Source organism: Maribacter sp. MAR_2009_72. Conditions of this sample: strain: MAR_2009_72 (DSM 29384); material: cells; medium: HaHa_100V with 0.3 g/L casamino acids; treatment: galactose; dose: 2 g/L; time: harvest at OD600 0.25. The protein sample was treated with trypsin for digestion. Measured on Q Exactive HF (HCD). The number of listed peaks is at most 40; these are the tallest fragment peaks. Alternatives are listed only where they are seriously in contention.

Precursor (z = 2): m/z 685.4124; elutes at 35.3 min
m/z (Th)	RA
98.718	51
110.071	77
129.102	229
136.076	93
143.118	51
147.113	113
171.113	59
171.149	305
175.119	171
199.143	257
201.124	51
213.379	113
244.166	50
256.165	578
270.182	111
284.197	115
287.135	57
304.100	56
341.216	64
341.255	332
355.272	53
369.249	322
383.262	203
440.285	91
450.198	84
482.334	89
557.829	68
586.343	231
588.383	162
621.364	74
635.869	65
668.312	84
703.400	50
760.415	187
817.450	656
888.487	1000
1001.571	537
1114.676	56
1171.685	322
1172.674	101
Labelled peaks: 147.113 = y1, 588.383 = y5, 703.400 = y6, 817.450 = y8, 888.487 = y9, 1001.571 = y10, 557.829 = y11++, 1171.685 = y12, 586.343 = y12++, 635.869 = y13++, 199.143 = b2, 256.165 = b3, 369.249 = b4, 482.334 = b5, 129.102 = y1-H2O, 171.149 = a2, 341.255 = a4, 143.118 = int(GL-CO), 171.113 = int(GL), 270.182 = int(VGL), 284.197 = int(GLI), 383.262 = int(VGLI)
Suggested sequence: VVGLIAGGDTAIRK
Chance of being right: 0.99
Chemical formula: C60H108N18O18 | Error: +1.0 ppm | Intensity explained: 79% | From protein: N-acetylmuramic acid 6-phosphate etherase (murQ, A0A1H4Q8E9) | Measured neutral mass: 1368.810 Da